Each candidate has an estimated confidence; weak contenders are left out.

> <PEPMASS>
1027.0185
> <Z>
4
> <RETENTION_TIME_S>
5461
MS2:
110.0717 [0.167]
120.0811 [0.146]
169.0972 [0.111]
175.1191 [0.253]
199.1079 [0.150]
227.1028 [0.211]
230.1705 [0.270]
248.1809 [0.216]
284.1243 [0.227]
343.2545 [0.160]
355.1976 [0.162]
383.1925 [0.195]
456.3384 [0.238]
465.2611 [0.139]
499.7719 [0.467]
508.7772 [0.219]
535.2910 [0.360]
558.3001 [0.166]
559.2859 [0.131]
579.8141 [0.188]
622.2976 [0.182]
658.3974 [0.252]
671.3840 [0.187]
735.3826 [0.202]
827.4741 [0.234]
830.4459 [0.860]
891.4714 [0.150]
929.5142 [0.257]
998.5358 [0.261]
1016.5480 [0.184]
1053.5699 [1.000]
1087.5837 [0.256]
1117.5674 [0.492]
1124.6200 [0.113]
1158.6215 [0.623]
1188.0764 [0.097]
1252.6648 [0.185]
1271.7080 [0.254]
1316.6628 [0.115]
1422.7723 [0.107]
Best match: [+229.1629]-LISDGDVSAAISC[+57.0215]GFAGTNTHALMGIGAAPEGVISAAAM[+15.9949]R (90%)
Mods: a TMT 6/10/11-plex tag on the N-terminus, carbamidomethylation on C13 and oxidation on M39 | Monoisotopic mass: 4104.0281 Da | Cleavages seen: 16 of 39 | Taxon: Synechococcus elongatus | Stretches of unproven order: S3-D4, G5-D6, S12-A22, L23-I26, G27-A29, P30-E31, G32-V33, S35-M39
Annotated peaks: 110.0717 imm H | 120.0811 imm F | 169.0972 int. AP | 175.1191 y1 | 199.1079 int. PE-CO | 227.1028 int. PE | 230.1705 whole tag | 284.1243 int. PEG | 343.2545 b1 | 383.1925 int. PEGV | 456.3384 b2 | 558.3001 y6-CH4SO | 559.2859 y11++ | 622.2976 y6 | 658.3974 b4 | 671.3840 y7-CH4SO | 735.3826 y7 | 827.4741 y9-CH4SO | 830.4459 b6 | 891.4714 y9 | 929.5142 b7 | 998.5358 b8-H2O | 1016.5480 b8 | 1053.5699 y11-CH4SO | 1087.5837 b9 | 1117.5674 y11 | 1158.6215 b10 | 1188.0764 b22++ | 1252.6648 y14-CH4SO | 1271.7080 b11 | 1316.6628 y14 | 1422.7723 y16-CH4SO

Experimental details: The biological source of the sample is Synechococcus elongatus PCC 7942 = FACHB-805. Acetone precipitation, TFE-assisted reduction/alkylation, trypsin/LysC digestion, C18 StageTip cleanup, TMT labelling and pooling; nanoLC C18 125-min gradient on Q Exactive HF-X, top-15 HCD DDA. Sample conditions: strain: PCC 7942; method: TMT labelling, nanoLC-MS/MS Q Exactive HF-X, HCD DDA; mixed conditions: uninduced, 2 h induced, 4 h induced degron system (3 replicates each). Digest: trypsin.